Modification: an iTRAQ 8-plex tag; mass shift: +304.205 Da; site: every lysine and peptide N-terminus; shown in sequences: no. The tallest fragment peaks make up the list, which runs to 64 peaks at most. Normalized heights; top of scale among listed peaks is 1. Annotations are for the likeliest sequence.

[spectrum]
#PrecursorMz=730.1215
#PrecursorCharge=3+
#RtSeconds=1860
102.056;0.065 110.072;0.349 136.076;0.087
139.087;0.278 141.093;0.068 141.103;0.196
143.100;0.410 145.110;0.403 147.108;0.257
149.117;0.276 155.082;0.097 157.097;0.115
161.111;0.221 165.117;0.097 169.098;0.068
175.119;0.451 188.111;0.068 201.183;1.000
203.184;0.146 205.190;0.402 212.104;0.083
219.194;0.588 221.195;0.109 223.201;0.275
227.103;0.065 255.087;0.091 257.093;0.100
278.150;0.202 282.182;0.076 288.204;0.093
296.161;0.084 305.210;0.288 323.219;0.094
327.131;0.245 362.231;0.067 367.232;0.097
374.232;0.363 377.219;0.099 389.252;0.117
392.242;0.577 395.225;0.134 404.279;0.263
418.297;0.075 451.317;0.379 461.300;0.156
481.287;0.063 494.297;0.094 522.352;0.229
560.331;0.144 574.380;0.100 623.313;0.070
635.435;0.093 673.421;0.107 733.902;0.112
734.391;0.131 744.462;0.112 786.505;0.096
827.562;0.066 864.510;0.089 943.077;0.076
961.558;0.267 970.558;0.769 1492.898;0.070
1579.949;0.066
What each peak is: 102.056: imm. E, 175.119: y_1, 282.182: PAL internal, 288.204: y_2, 389.252: y_3, 392.242: b_1, 461.300: a_2, 560.331: b_3, 673.421: b_4, 744.462: y_6, 786.505: b_5, 827.562: PALLK internal, 970.558: y_8
Match: SPALLKPELLETIR (prob. 0.99)
Chemical formula: C86[13C]14H174N24[15N]2O27 | Precursor error: -1.2 ppm | Share of listed intensity explained: 23% | Backbone bonds with an ion: 9 of 13 | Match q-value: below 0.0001 | Protein: UBX domain-containing protein 6 (A0A3Q1FEC7) | Residues: 423-436 | Residues whose order the peaks leave open: P2-A3, P7-E8, L9-E11

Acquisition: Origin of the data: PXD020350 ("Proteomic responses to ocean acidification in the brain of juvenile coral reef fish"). The sample derives from Acanthochromis polyacanthus. Experimental condition: material: whole brain; time: juvenile, 5 weeks old; extract: protein, tryptic peptides, SCX fractionated; mixed channels: control and elevated CO2 (short-term, long-term, inter-generational) for sensitive and tolerant parental phenotypes. Protease: trypsin. The instrument in this experiment was Q Exactive HF.